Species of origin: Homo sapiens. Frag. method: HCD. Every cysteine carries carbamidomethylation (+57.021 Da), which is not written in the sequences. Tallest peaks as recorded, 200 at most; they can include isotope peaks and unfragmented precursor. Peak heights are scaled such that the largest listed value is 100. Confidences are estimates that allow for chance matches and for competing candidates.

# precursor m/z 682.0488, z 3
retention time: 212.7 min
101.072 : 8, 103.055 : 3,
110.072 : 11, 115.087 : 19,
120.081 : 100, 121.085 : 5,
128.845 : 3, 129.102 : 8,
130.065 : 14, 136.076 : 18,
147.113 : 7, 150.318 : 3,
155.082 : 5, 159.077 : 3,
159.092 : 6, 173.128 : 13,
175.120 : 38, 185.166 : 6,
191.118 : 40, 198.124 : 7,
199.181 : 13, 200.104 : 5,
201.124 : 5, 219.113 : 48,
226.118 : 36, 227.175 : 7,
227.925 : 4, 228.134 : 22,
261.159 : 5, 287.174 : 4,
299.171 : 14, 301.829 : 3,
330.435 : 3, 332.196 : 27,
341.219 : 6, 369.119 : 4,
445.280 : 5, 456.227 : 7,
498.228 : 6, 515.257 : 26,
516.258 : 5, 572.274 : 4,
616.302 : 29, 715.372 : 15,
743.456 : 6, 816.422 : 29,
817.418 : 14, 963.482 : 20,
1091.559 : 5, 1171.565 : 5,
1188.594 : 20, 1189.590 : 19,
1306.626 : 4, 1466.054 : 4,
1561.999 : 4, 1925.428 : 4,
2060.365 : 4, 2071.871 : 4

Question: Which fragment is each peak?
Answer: y1 (175.120), y4 (515.257), y5 (616.302), y6 (715.372), y7 (816.422), y8 (963.482), y9 (1091.559), y10 (1188.594), b2 (219.113), b3 (332.196), b4 (445.280), b7 (743.456), y4-NH3 (498.228), y10-NH3 (1171.565), a2 (191.118), internal TV-CO (173.128), internal PQ-CO (198.124), internal II-CO (199.181), internal QA (200.104), internal TV (201.124), internal PQ (226.118), internal II (227.175), internal VQ (228.134), internal FI (261.159), internal VQA (299.171), internal IVQ (341.219), imm(Q) (101.072), imm(F) (120.081), imm(F) isotope (121.085), y4 isotope (516.258), y7 isotope (817.418), y10 isotope (1189.590)

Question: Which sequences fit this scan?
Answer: AFIIVQALPQFTVTPQDR
How sure: 0.99

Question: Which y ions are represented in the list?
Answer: y1, y4, y5, y6, y7, y8, y9 and y10.

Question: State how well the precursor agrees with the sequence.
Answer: Theoretical m/z 682.0457; mass error +4.5 ppm.

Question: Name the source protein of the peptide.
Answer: Peroxidasin homolog (PXDN, Q92626), residues 425 to 442.

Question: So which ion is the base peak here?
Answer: The peak at m/z 120.081 is assigned to imm(F), which represents the immonium ion of phenylalanine.